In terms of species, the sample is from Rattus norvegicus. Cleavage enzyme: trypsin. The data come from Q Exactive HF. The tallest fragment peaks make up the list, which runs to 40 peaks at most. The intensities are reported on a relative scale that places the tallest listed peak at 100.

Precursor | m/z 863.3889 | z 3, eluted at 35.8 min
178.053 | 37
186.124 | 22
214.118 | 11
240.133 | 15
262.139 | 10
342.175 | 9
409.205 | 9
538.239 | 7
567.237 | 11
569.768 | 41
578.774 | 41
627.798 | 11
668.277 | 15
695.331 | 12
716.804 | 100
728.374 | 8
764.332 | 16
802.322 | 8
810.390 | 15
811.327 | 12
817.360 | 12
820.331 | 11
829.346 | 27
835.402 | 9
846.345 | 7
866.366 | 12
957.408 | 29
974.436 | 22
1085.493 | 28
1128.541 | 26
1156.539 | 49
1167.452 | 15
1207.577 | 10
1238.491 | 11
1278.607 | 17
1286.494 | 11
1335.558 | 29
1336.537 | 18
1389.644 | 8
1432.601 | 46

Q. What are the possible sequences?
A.
  RVEC(+125.05)SEQKAPPAGEDTC(+125.05)QFDK	99%

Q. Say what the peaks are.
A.
ion	m/z
y2 +DK	262.139
y3 +F	409.205
y6 +TC(+125.05)Q	866.366
y9 +GED	1167.452
y10 +A	1238.491
y11 +P	1335.558
y11++	668.277
y12 +P	1432.601
y12++	716.804
b6	829.346
b7 +Q	957.408
b8 +K	1085.493
b9 +A	1156.539
b9++	578.774
b6-H2O	811.327
b9-H2O++	569.768
a9	1128.541
int. PPAGED	567.237

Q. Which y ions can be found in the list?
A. y2, y3, y6, y9, y10, y11 and y12.